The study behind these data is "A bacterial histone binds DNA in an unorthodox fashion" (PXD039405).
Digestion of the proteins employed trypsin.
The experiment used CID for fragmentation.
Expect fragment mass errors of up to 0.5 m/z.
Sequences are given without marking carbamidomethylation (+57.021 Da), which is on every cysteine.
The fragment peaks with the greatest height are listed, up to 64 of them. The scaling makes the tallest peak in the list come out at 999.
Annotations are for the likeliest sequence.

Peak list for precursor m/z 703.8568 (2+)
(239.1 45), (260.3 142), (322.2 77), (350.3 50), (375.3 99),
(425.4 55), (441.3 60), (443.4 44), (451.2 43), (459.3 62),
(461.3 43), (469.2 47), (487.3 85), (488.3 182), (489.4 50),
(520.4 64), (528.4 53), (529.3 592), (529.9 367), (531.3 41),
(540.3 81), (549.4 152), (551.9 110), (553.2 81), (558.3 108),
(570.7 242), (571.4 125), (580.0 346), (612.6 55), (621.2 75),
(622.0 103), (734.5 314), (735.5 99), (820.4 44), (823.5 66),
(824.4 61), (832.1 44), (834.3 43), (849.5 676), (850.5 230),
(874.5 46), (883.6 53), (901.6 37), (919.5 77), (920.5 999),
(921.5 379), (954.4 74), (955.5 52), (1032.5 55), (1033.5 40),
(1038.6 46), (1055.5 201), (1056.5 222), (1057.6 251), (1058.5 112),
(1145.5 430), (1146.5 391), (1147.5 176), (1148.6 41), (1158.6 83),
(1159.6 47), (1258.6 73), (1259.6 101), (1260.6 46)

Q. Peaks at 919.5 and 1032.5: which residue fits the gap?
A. gap=113.0; residue=leucine or isoleucine (L/I); residue mass=113.1

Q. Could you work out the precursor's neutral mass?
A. In daltons, 1405.699, from (m/z − 1.00728) × 2.

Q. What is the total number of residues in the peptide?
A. Length: 12 residues.

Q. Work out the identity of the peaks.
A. a3+ (322.2); b3+ (350.3); y3+ (375.3); y7++ (425.4); a4+ (459.3); b4-H2O+ (469.2); b4+ (487.3); y4+ (488.3); y4+ M+1 (489.4); y9++ (529.3); b5-H2O+ (540.3); b5+ (558.3); y10++ (580.0); y6+ (734.5); y6+ M+1 (735.5); b7+ (820.4); y7+ (849.5); y7+ M+1 (850.5); b8-H2O+ (901.6); b8+ (919.5); y8+ (920.5); y8+ M+1 (921.5); b9+ (1032.5); b9+ M+1 (1033.5); y9+ (1057.6); y9+ M+1 (1058.5); y10+ (1158.6); y10+ M+1 (1159.6); y11+ (1259.6); y11+ M+1 (1260.6)

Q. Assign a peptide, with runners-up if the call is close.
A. FTTHADFVLAER, probability 99%

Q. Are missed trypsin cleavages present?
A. None present.

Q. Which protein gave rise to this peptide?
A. Peptidase M3 (B9G79_03510, A0A1Z3ND55, Bdellovibrio bacteriovorus), residues 277 to 288.

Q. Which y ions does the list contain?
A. y3, y4, y6, y7, y8, y9, y10 and y11.